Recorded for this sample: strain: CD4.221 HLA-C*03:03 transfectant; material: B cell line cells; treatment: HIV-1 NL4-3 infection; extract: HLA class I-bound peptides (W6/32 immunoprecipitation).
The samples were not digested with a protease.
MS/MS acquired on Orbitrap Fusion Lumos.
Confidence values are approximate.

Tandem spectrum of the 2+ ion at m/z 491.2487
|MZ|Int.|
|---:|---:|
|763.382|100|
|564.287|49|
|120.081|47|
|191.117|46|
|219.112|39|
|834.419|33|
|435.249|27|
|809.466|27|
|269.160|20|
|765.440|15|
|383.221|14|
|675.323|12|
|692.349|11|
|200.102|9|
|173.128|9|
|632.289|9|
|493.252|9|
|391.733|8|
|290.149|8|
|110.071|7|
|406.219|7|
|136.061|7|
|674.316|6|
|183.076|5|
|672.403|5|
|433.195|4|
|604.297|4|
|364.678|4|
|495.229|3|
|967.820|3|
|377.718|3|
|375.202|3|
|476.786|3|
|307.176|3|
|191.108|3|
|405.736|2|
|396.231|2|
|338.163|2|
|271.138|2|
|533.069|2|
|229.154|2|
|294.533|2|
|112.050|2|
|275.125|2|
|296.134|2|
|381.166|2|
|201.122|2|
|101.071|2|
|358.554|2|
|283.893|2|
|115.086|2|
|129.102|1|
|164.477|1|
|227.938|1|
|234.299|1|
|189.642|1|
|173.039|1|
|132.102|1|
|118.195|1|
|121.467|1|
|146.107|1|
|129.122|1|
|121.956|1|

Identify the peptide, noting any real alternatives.
FAAQASHHL 0.99

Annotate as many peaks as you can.
101.071 = imm Q, 110.071 = imm H, 120.081 = imm F, 132.102 = y1+, 191.117 = a2+, 200.102 = internal AQ, 219.112 = b2+, 269.160 = y2+, 271.138 = internal AAQ, 275.125 = internal HH, 290.149 = b3+, 296.134 = internal ASH, 338.163 = y6-NH3++, 406.219 = y3+, 433.195 = internal ASHH, 493.252 = y4+, 564.287 = y5+, 675.323 = y6-NH3+, 692.349 = y6+, 763.382 = y7+, 834.419 = y8+

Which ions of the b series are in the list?
b2 and b3.

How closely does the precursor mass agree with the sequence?
The calculated value is m/z 491.2487, and the resulting error is 0.0 ppm.